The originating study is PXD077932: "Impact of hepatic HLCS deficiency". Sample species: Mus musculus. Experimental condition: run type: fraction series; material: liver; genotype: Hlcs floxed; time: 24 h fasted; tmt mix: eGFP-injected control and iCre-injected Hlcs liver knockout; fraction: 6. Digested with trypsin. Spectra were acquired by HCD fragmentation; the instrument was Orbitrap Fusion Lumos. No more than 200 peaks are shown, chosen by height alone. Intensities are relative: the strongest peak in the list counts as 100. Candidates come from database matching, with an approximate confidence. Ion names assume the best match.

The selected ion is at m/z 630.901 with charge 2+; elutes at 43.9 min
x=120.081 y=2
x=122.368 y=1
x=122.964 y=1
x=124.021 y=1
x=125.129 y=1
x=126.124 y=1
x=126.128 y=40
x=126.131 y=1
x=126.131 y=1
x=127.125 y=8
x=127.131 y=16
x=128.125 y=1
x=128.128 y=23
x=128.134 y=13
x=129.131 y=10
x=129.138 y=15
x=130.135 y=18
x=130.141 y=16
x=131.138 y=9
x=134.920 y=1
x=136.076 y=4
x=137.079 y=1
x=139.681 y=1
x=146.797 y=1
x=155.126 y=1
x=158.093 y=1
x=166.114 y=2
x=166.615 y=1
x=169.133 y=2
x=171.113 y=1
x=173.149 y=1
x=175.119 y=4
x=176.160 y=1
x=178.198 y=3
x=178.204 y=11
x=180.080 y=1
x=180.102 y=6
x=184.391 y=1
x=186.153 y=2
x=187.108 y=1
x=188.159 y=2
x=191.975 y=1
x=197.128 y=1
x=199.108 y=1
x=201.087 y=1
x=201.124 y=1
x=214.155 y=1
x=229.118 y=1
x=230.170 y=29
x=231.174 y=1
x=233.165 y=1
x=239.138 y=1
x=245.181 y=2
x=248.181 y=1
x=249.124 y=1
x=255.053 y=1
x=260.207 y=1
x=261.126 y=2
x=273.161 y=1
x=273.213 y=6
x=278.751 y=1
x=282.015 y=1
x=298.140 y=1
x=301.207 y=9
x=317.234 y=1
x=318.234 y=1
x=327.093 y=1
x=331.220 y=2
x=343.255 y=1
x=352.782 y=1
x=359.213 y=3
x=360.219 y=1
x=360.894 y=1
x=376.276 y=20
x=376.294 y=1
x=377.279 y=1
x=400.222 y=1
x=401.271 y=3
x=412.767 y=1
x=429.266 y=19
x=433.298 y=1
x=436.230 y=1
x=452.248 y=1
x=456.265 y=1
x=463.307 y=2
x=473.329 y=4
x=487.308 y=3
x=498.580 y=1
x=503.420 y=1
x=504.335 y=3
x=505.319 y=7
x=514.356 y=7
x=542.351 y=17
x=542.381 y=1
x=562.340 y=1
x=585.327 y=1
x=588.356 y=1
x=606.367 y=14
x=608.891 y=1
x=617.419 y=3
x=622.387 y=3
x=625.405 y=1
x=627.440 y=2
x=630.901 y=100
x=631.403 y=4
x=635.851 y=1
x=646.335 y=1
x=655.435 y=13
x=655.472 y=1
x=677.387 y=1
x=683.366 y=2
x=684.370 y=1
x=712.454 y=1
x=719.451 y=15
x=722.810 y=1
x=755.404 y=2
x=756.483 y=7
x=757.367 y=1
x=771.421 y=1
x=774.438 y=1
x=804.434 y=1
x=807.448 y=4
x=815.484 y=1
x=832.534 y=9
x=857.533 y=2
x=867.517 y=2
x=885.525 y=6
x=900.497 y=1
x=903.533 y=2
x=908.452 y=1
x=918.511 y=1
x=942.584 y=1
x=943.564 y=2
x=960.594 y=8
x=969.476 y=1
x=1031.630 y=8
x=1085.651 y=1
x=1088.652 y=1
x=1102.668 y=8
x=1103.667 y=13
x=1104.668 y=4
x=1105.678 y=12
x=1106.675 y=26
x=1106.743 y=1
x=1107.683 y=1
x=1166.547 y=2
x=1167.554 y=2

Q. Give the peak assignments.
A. 376.276 y1 | 505.319 y2 | 606.367 y3 | 719.451 y4 | 832.534 y5 | 960.594 y6 | 301.207 b1 | 429.266 b2 | 542.351 b3 | 655.435 b4 | 756.483 b5 | 885.525 b6 | 487.308 y2-H2O | 588.356 y3-H2O | 942.584 y6-H2O | 943.564 y6-NH3 | 867.517 b6-H2O | 273.213 a1 | 401.271 a2 | 514.356 a3 | 627.440 a4 | 857.533 a6 | 622.387 parent-NH3 2+ | 630.901 parent 2+ | 230.170 tag ion | 126.124 tag reporter | 126.128 tag reporter | 126.131 tag reporter | 126.131 tag reporter | 127.125 tag reporter | 127.131 tag reporter | 128.125 tag reporter | 128.128 tag reporter | 128.134 tag reporter | 129.131 tag reporter | 129.138 tag reporter | 130.135 tag reporter | 130.141 tag reporter | 131.138 tag reporter | 231.174 tag ion 13C | 377.279 y1 13C | 631.403 parent 2+ 13C

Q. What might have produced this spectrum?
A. (tmt)-AQIITEK(tmt)
Conf.: 0.99
Close rivals: -

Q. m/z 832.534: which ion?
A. m/z 832.534 is labelled y5, which refers to the last 5 residues (IITEK), charge 1+.

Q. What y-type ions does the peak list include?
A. y1, y2, y3, y4, y5 and y6.

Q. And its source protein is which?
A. Reticulon-4 (Rtn4, Q99P72), residues 481 to 487.